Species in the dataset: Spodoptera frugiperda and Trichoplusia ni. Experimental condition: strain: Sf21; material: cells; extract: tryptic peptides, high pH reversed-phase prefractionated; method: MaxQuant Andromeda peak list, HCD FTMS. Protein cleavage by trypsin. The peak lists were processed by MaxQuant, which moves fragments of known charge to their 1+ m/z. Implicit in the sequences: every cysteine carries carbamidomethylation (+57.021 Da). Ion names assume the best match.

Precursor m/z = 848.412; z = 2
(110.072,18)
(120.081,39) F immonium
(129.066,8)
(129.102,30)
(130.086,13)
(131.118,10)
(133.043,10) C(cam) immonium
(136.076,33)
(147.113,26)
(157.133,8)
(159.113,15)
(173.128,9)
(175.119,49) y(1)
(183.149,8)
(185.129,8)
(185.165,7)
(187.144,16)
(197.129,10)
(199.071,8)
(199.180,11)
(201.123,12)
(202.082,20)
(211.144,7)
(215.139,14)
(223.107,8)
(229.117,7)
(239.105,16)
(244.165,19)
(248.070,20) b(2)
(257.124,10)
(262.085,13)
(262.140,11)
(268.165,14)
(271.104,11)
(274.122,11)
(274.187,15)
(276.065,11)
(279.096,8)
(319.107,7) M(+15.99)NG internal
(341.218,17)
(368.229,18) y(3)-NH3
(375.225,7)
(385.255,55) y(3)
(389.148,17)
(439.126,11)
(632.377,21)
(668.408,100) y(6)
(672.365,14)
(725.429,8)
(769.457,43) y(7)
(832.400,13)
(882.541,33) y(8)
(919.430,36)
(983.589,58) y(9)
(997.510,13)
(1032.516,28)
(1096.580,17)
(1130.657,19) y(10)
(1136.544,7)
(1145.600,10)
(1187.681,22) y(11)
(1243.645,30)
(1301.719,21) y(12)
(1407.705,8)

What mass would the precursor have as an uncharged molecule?
1694.809 Da, where the mass equals 2 times (m/z − 1.00728).

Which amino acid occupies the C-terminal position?
R = arginine.

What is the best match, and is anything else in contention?
SCM(+15.99)NGFTLTPSVPIR
Confidence: 99%
Other candidates: none